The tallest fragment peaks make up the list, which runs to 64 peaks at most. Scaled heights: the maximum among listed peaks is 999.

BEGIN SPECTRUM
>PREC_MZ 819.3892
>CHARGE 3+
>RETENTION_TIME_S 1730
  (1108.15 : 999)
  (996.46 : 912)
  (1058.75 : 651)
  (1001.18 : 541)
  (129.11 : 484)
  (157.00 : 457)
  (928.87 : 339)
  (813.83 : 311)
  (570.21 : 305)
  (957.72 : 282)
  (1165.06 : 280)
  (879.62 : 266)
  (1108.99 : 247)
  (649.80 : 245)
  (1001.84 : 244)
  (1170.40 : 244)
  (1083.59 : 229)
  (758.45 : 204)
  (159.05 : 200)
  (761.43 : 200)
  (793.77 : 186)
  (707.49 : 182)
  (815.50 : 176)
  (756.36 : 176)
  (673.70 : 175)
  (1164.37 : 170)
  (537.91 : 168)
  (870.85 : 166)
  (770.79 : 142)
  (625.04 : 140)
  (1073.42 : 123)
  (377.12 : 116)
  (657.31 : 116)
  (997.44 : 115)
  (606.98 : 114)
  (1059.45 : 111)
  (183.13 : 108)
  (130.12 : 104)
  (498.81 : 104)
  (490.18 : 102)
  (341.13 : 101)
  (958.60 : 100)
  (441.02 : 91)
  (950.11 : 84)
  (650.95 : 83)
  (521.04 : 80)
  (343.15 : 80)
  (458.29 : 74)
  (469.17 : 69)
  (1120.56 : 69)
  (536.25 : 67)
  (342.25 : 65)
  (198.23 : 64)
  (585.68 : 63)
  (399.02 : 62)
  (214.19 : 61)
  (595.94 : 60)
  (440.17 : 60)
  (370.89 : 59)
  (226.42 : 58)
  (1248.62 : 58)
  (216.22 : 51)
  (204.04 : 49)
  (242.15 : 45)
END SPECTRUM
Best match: KIVDSGVQTDDEETADRTYASR (high, 99%)
PTMs: none; Theoretical neutral mass: 2455.1463 Da; Error: -0.2 ppm; Share of listed intensity explained: 43%; Bond coverage: 13 of 21; Protein match: Protein piccolo (Pclo, Q9QYX7); Protein positions: 3368-3389; Protein's organism: Mus musculus; Order not fixed by the main ion series: T9-D10, T14-D16, R17-S21
Fragment annotation: 377.12 = y(6)^2, 521.04 = y(9)^2, 649.80 = y(11)^2, 707.49 = y(12)^2, 815.50 = y(14)^2, 879.62 = y(15)^2, 928.87 = y(16)^2, 957.72 = y(17)^2, 1001.18 = y(18)^2, 1058.75 = y(19)^2, 1108.15 = y(20)^2, 1164.37 = y(21)^2, 242.15 = b(2), 341.13 = b(3), 761.43 = b(21)^3, 157.00 = y(1)-18, 214.19 = a(2), 813.83 = precursor-18^3

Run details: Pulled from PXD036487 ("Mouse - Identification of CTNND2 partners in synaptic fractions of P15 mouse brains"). The specimen is from Mus musculus. Conditions of this sample: strain: Swiss; material: brain synaptic membrane fraction; time: postnatal day 15. The digest was prepared with trypsin. Setup: Orbitrap Fusion, HCD. Expect fragment mass errors of up to 0.5 m/z.